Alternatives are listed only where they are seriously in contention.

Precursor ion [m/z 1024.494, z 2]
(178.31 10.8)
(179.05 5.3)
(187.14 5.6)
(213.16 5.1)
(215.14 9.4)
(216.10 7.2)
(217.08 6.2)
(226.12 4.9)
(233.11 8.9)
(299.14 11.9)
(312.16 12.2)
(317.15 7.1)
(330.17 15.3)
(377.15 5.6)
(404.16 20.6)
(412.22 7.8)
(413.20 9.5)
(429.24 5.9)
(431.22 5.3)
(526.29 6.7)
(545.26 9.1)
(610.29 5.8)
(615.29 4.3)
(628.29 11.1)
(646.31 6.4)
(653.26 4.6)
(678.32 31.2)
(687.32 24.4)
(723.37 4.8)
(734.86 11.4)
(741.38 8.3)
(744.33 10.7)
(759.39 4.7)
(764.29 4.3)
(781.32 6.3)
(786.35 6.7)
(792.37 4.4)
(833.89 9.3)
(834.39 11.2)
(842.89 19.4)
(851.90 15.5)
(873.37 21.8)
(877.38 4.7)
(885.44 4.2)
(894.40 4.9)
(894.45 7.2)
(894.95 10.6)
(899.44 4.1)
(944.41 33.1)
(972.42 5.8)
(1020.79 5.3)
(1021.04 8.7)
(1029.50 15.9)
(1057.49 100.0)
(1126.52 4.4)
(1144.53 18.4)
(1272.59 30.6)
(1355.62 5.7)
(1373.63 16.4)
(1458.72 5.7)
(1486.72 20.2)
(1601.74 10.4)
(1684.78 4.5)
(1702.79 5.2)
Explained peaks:
233.11: y2
615.29: b6
744.33: b7
873.37: b8
944.41: b9
1057.49: b10
1144.53: b11
1272.59: b12
1373.63: b13
687.32: b13 2+
1486.72: b14
1601.74: b15
1702.79: b16
851.90: b16 2+
429.24: y4-H2O
1126.52: b11-H2O
1355.62: b13-H2O
678.32: b13-H2O 2+
734.86: b14-H2O 2+
792.37: b15-H2O 2+
1684.78: b16-H2O
842.89: b16-H2O 2+
899.44: b17-H2O 2+
1029.50: a10
1458.72: a14
187.14: internal-TI-CO
213.16: internal-IV
215.14: internal-TI
216.10: internal-QS
217.08: internal-DT
299.14: internal-SQT-H2O
312.16: internal-TID-H2O
317.15: internal-SQT
330.17: internal-TID
431.22: internal-TIDT
First choice: GQSRDAEEAISQTIDTIVD
Match probability: 99%
Source protein: Collagen alpha-1(VI) chain (COL6A1, P12109) | Position in protein: 219-237 | Protein's organism: Homo sapiens | Specificity: one end was not made by the enzyme | Order taken from the database: G1-A6, V18-D19

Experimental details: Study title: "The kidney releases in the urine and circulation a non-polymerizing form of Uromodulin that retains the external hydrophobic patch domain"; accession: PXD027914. Species sampled: Homo sapiens. Immunoprecipitation with anti-THP+EHP antibody; urea denaturation, TCEP reduction, chloroacetamide alkylation, PNGase F deglycosylation, trypsin/LysC or chymotrypsin digestion, C18 cleanup; Orbitrap Fusion Lumos (CID or EThcD) or Exploris 480 with FAIMS. Recorded for this sample: method: Orbitrap Fusion Lumos, chymotrypsin digest, EThcD. The enzyme used for digestion was chymotrypsin. MS2 fragmentation method: HCD.